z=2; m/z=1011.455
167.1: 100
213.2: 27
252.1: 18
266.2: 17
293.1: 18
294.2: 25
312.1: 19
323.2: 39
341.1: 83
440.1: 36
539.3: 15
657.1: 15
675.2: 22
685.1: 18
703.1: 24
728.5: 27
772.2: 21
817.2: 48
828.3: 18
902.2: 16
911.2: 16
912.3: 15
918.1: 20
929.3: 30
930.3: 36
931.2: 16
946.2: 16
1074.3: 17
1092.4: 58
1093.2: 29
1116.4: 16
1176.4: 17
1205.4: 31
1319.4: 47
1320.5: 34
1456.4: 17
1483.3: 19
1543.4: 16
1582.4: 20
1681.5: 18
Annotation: y2 = 341.1; y3 = 440.1; y4 = 539.3; y6 = 828.3; y7 = 929.3; y8 = 1092.4; y9 = 1205.4; y10 = 1319.4; y11 = 1456.4; y12 = 1543.4; y12^2+ = 772.2; y14^2+ = 918.1; b6 = 703.1; b7 = 817.2; b8 = 930.3; b12 = 1483.3; b13 = 1582.4; b14 = 1681.5; y2-H2O = 323.2; y7-H2O = 911.2; y8-H2O = 1074.3; b6-H2O = 685.1; b10-H2O = 1176.4; a6 = 675.2; a8 = 902.2; b8 13C = 931.2; y10 13C = 1320.5
Proposed sequence: ADYESHNLYTC[+57.0215]EVVH[+57.0215]K
Conf.: 0.75

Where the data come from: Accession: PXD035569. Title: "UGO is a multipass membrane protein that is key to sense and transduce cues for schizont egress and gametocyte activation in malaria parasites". Source organism: Plasmodium berghei ANKA. The sample: strain: ANKA; material: purified gametocytes; extract: co-immunoprecipitation, on-bead trypsin digest. The protein sample was treated with trypsin for digestion. Measured on Orbitrap Fusion Lumos. Expect fragment mass errors of up to 0.5 m/z.